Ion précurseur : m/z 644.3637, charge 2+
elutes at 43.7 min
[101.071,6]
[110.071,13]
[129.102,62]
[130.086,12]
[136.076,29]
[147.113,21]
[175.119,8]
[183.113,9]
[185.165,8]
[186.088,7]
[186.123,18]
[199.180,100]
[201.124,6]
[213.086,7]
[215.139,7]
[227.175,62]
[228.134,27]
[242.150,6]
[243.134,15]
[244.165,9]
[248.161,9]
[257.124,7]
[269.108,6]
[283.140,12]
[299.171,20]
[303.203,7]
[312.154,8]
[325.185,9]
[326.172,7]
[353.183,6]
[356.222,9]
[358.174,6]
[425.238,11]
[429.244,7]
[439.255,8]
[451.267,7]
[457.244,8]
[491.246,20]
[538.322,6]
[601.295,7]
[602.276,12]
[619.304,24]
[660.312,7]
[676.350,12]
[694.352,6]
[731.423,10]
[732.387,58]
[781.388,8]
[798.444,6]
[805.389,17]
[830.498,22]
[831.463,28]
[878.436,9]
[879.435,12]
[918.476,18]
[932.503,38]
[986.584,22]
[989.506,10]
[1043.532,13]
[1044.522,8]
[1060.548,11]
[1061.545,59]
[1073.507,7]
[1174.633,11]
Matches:
- ILETVIQNETK 99%
Calculated monoisotopic mass: 1286.7082 Da; Backbone bonds with an ion: 9 of 10; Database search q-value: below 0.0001; Source protein: RNA polymerase sigma-54 factor (SAMN05192540_1713, A0A1H4MRE8); Precursor neutral mass: 1286.713 Da; Stretches of unproven order: N8-E9
Peak annotations: 101.071 -> Q immonium, 129.102 -> y1-H2O, 130.086 -> y1-NH3, 147.113 -> y1, 183.113 -> internal TV-H2O, 199.180 -> a2, 201.124 -> internal TV, 215.139 -> internal LE-CO, 227.175 -> b2, 242.150 -> internal IQ, 243.134 -> internal LE, 248.161 -> y2, 356.222 -> b3, 439.255 -> b4-H2O, 491.246 -> y4, 538.322 -> b5-H2O, 601.295 -> y5-H2O, 602.276 -> y5-NH3, 619.304 -> y5, 732.387 -> y6, 831.463 -> y7, 932.503 -> y8, 1043.532 -> y9-H2O, 1044.522 -> y9-NH3, 1061.545 -> y9, 1174.633 -> y10

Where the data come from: Source species: Maribacter sp. MAR_2009_72. Digestion was done with trypsin. The mass spectrometer used was Q Exactive HF, with HCD as the fragmentation method.